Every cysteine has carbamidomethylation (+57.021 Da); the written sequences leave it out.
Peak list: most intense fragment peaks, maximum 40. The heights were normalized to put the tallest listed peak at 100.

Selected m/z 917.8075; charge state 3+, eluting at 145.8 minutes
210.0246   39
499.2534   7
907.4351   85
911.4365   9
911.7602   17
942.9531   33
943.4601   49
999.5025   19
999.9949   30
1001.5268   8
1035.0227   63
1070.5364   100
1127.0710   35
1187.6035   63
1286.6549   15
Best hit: IEQQLAALAPEHLQVLNESHMHSR
Chance of being right: 0.85
Also possible: something unlisted (0.15)
Molecular formula: C118H191N37O37S; Calculated monoisotopic mass: 2750.3922 Da; Bond coverage: 6 of 23
Assigned peaks: 907.4351 -> y15++ | 942.9531 -> y16++ | 999.5025 -> y17++ | 1035.0227 -> y18++ | 1070.5364 -> y19++ | 1127.0710 -> y20++ | 499.2534 -> b4 | 943.4601 -> y16++ 13C

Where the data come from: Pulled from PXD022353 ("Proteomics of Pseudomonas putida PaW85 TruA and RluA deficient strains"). Sample organism: Pseudomonas putida KT2440. Conditions of this sample: strain: PaW85 (KT2440 isogenic); material: whole cells; genotype: rluA deletion; medium: M9 glucose + casamino acids; time: mid-log phase. The digest was prepared with trypsin. The experiment used LTQ Orbitrap XL as its mass spectrometer.